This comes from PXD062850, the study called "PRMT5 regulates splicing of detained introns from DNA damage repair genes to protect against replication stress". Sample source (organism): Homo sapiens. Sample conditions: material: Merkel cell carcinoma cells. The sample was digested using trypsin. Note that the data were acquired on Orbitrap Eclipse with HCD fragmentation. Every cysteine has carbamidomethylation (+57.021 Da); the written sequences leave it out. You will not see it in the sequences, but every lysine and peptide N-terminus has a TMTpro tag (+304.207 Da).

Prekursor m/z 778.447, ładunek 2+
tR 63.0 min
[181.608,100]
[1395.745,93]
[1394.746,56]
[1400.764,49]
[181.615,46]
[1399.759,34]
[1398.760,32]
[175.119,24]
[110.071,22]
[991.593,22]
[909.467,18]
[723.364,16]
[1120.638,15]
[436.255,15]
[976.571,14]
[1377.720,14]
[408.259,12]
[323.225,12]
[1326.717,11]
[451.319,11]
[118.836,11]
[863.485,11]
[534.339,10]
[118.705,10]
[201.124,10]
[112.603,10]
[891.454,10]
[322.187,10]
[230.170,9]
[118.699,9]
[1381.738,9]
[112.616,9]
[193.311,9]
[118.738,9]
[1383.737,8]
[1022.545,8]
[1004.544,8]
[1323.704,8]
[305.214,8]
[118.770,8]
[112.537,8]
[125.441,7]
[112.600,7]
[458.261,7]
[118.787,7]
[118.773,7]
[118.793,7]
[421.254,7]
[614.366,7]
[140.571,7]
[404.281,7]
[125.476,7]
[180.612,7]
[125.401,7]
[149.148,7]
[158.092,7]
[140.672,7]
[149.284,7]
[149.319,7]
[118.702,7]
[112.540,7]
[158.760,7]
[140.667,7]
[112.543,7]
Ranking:
1. MEGTVSLLVFR (confidence 99%)
Modified residues: only the fixed ones
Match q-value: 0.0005
Protein match: Partitioning defective 3 homolog (PARD3, Q8TEW0)
Organism: Homo sapiens
Precursor neutral mass: 1554.879 Da
Order not shown by the fragments: G3-T4, V5-S6
Fragment annotation:
ion	m/z
y1	175.119
y2	322.187
y3	421.254
y4	534.339
y9	991.593
y10	1120.638
b1	436.255
b4	723.364
b6	909.467
b7	1022.545
y1-NH3	158.092
b6-H2O	891.454
b7-H2O	1004.544
a1	408.259
cleaved tag	305.214